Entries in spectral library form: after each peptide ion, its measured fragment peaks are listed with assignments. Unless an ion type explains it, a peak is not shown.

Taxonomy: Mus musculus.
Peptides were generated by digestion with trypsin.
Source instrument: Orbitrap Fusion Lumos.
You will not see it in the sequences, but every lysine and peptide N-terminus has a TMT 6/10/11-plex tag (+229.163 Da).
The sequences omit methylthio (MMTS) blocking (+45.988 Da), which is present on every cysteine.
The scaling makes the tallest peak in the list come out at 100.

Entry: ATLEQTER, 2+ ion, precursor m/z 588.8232
102.055	16	Imm-E
158.092	13	y1-NH3
175.119	100	y1
230.170	90	intact tag
273.212	26	a1
287.135	11	y2-NH3
301.207	28	b1
304.161	23	y2
402.255	26	b2
515.338	37	b3
533.267	38	y4
644.381	86	b4
662.310	11	y5
744.445	10	a5
772.440	52	b5
775.394	11	y6
855.476	12	b6-H2O
873.485	28	b6
876.441	45	y7
984.516	10	b7-H2O
1002.527	29	b7
Conf.: 99%

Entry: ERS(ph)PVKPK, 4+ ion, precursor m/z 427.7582
230.170	34	intact tag
237.168	6	y2^2+
258.160	30	b2^2+
292.671	71	b3-H3PO4^2+
341.660	33	b3^2+
359.213	7	b1
376.276	12	y1
403.264	93	precursor-H3PO4^4+
403.515	57	precursor-H3PO4^4+ 13C
415.797	23	y3^2+
423.256	3	precursor-H2O^4+
455.318	5	y2-H2O
465.331	9	y4^2+
473.328	50	y2
498.288	3	b2-NH3
513.857	100	y5^2+
548.368	6	y6-H3PO4^2+
554.386	10	internal-PVK
584.335	3	b3-H3PO4
Conf.: 99%

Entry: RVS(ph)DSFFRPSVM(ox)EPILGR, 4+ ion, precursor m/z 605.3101
120.080	6	Imm-F
175.118	9	y1
193.639	7	b1^2+
230.170	5	intact tag
232.140	4	y2
277.684	16	b3-H3PO4^2+
328.198	4	y3-NH3
335.197	36	b4-H3PO4^2+
345.224	11	y3
384.185	8	b4^2+
458.307	7	y4
555.360	42	y5
580.815	47	precursor-H3PO4^4+
581.066	100	precursor-H3PO4^4+ 13C
589.309	21	precursor-CH4SO^4+
589.561	39	precursor-CH4SO^4+ 13C
589.634	4	y15^3+
600.807	5	precursor-H2O^4+
601.058	8	precursor-NH3^4+
621.959	4	b13^3+
684.403	8	y6
700.378	4	y12-H2O^2+
750.918	6	y13-CH4SO^2+
751.420	6	y13-CH4SO^2+ 13C
767.440	8	y7-CH4SO
782.918	4	y13^2+
794.435	16	y14-CH4SO^2+
794.936	17	y14-CH4SO^2+ 13C
826.433	8	y14^2+
826.935	10	y14^2+ 13C
851.948	11	y15-CH4SO^2+
883.948	6	y15^2+
1050.591	7	y10-CH4SO
Conf.: 99%

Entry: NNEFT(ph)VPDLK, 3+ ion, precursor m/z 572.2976
102.055	12	Imm-E
120.081	25	Imm-F
230.170	51	intact tag
344.213	18	b1
351.223	57	y4^2+
376.275	70	y1
458.256	22	b2
489.359	68	y2
559.303	7	a3
587.298	54	b3
604.386	61	y3
701.439	96	y4
734.366	20	b4
817.403	100	b5-H3PO4
916.471	42	b6-H3PO4
Conf.: 99%